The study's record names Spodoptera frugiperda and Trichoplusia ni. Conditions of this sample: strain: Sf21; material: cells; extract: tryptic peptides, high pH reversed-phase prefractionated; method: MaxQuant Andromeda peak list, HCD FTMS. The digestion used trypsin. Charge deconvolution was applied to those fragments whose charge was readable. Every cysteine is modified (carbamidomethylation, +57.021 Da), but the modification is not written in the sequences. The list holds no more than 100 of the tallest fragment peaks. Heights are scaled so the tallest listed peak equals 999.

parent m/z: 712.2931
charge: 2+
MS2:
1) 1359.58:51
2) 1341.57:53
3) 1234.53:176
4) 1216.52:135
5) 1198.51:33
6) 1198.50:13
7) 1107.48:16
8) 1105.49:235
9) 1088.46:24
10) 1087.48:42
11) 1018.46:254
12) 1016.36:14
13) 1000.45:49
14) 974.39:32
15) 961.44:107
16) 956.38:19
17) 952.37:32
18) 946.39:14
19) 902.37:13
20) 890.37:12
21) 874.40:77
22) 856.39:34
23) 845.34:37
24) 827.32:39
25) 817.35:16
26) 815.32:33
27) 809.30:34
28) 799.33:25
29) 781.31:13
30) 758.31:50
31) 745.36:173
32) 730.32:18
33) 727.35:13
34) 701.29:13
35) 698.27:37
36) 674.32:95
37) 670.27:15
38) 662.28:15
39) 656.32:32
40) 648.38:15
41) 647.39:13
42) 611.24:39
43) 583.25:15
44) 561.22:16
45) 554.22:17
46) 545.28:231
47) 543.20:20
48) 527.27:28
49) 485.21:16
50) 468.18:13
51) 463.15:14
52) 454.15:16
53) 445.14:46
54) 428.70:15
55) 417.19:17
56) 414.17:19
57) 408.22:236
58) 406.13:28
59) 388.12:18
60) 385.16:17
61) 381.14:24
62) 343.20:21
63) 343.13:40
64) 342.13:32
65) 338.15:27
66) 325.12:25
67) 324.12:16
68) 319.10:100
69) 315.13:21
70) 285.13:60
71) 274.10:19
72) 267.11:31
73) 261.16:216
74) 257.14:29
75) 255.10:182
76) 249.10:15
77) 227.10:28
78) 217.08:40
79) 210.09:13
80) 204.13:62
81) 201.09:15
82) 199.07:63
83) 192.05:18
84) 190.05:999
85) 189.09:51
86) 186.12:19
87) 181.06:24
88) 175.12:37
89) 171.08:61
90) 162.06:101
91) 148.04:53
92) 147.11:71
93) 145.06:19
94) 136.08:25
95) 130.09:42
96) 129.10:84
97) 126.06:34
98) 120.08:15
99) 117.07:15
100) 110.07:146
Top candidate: [Acetyl]-M[Oxidation]ESGSEAEHFGGK
Est. probability: 99%
Elemental formula: C58H86N16O24S
Precursor mass error: -0.4 ppm
Matched intensity: 78%
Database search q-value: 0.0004
From protein: SFRICE_019626 (SFRICE_019626, A0A2H1W1Y5)
Position in protein: 1-13
What each peak is: 110.07 [immonium H] | 117.07 [int(SG-CO)] | 120.08 [immonium F] | 129.10 [y1-H2O] | 130.09 [y1-NH3] | 145.06 [int(SG)] | 147.11 [y1] | 162.06 [a1] | 186.12 [y2-H2O] | 189.09 [int(ES-CO)] | 190.05 [b1] | 199.07 [int(ES-H2O)] | 201.09 [int(EA)] | 204.13 [y2] | 217.08 [int(ES)] | 249.10 [int(EH-H2O)] | 255.10 [b2-CH4SO] | 257.14 [int(HF-CO)] | 261.16 [y3] | 267.11 [int(EH)] | 274.10 [int(ESG)] | 285.13 [int(HF)] | 319.10 [b2] | 338.15 [int(AEH)] | 342.13 [b3-CH4SO] | 388.12 [b3-H2O] | 406.13 [b3] | 408.22 [y4] | 414.17 [int(EHF)] | 428.70 [y8-H2O^2+] | 445.14 [b4-H2O] | 463.15 [b4] | 485.21 [int(AEHF)] | 545.28 [y5] | 656.32 [y6-H2O] | 674.32 [y6] | 727.35 [y7-H2O] | 745.36 [y7] | 856.39 [y8-H2O] | 874.40 [y8] | 952.37 [b9-CH4SO] | 961.44 [y9] | 1000.45 [y10-H2O] | 1016.36 [b9] | 1018.46 [y10] | 1087.48 [y11-H2O] | 1088.46 [y11-NH3] | 1105.49 [y11] | 1216.52 [y12-H2O] | 1234.53 [y12]